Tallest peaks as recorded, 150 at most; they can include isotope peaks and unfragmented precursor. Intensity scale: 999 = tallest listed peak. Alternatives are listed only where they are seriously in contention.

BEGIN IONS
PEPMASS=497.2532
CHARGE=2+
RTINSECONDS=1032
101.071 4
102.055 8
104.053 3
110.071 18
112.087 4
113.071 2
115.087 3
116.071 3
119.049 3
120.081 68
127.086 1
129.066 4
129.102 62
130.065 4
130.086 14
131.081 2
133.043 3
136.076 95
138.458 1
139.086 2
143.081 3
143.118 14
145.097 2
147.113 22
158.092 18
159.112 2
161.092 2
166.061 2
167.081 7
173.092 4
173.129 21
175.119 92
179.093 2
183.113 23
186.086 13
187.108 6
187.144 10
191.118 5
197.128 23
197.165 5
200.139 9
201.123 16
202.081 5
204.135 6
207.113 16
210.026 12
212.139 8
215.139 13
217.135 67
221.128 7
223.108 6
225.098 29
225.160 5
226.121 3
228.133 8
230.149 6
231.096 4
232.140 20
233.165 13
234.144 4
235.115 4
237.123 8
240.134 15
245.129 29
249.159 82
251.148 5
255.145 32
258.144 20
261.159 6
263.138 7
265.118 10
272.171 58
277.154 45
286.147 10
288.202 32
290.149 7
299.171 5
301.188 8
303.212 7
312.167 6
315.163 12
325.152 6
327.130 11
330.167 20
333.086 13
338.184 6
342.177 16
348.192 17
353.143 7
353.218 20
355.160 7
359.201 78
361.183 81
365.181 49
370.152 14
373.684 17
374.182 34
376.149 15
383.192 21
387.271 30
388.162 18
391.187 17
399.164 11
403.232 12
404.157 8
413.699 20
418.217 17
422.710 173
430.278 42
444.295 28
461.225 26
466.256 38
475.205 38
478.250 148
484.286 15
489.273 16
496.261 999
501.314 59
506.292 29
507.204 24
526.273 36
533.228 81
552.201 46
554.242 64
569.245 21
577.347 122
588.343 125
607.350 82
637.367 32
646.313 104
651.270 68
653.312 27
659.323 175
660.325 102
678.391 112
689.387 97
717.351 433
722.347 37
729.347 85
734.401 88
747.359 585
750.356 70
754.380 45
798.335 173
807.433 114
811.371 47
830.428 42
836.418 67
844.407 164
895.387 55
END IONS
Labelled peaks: 175.119 y1, 232.140 y2, 361.183 y3, 533.228 y5, 646.313 y6, 717.351 y7, 830.428 y8, 277.154 b2, 348.192 b3, 158.092 y1-NH3, 249.159 a2, 102.055 Imm-E, 112.087 Imm-R-NH3, 136.076 Imm-Y
Possible peptides:
1) YLALGDEGR: near certain
Mods: none
Monoisotopic mass: 992.4927 Da
Cleavages seen: 7 of 8
Protein: Uncharacterized protein (PPAR00522_LOCUS2389, A0A7S0YAM1)
Position in protein: 8-16
Order not shown by the fragments: G5-D6
Another precursor seems to contribute: VPFVC[Carbamidomethyl]GC[Carbamidomethyl]R, charge 2, m/z 497.73; its peaks: 197.128 b2, 552.201 y4, 651.270 y5, 798.335 y6, 895.387 y7

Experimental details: Sample from Polytomella sp. SAG 198.80. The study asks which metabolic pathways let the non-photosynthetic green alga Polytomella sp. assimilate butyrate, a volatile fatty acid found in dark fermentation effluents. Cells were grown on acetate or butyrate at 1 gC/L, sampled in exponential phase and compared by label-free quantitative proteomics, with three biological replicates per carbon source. The sample: strain: SAG 198.80; material: cells; medium: HBP medium with butyrate (1 gC/L); time: exponential growth phase. Enzyme: trypsin. Spectra were acquired on Q Exactive HF.